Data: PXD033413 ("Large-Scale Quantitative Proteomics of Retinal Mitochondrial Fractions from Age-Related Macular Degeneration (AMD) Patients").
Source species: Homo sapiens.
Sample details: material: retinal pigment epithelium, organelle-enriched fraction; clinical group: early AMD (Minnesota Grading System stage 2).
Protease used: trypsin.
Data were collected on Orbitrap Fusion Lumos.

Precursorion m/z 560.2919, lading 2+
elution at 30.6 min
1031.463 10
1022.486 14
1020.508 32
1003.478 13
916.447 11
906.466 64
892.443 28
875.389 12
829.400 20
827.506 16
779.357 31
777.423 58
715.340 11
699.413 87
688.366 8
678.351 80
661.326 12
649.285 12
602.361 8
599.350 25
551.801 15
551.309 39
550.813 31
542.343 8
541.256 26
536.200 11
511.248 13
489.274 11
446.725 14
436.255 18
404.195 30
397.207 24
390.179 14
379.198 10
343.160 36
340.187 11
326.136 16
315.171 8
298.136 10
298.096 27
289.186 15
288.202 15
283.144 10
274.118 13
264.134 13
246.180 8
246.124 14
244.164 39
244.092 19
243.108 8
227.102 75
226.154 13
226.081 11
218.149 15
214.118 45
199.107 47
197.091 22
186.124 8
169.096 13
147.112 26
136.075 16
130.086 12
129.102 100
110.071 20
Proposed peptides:
  VNEVNQFAAK	99%
Mods: none
Chemical formula: C49H78N14O16
Precursor error: -2.5 ppm
Intensity explained: 39%
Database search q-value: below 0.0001
Protein: Spectrin alpha chain, non-erythrocytic 1 (SPTAN1, Q13813)
Position in protein: 205-214
Protein's organism: Homo sapiens
Measured neutral mass: 1118.569 Da
Stretches of unproven order: N5-Q6
Marked peaks:
1031.463 10 n/a
1022.486 14 n/a
1020.508 32 y9+
1003.478 13 y9-NH3+
916.447 11 n/a
906.466 64 y8+
892.443 28 n/a
875.389 12 n/a
829.400 20 n/a
827.506 16 n/a
779.357 31 n/a
777.423 58 y7+
715.340 11 n/a
699.413 87 n/a
688.366 8 n/a
678.351 80 y6+
661.326 12 y6-NH3+
649.285 12 n/a
602.361 8 n/a
599.350 25 n/a
551.801 15 n/a
551.309 39 n/a
550.813 31 n/a
542.343 8 n/a
541.256 26 n/a
536.200 11 n/a
511.248 13 n/a
489.274 11 n/a
446.725 14 n/a
436.255 18 y4+
404.195 30 n/a
397.207 24 n/a
390.179 14 int(NQF)
379.198 10 n/a
343.160 36 b3+
340.187 11 n/a
326.136 16 b3-NH3+
315.171 8 n/a
298.136 10 n/a
298.096 27 n/a
289.186 15 y3+
288.202 15 n/a
283.144 10 n/a
274.118 13 n/a
264.134 13 n/a
246.180 8 n/a
246.124 14 n/a
244.164 39 n/a
244.092 19 n/a
243.108 8 n/a
227.102 75 n/a
226.154 13 n/a
226.081 11 n/a
218.149 15 y2+
214.118 45 b2+
199.107 47 n/a
197.091 22 b2-NH3+
186.124 8 a2+
169.096 13 n/a
147.112 26 y1+
136.075 16 n/a
130.086 12 y1-NH3+
129.102 100 y1-H2O+
110.071 20 n/a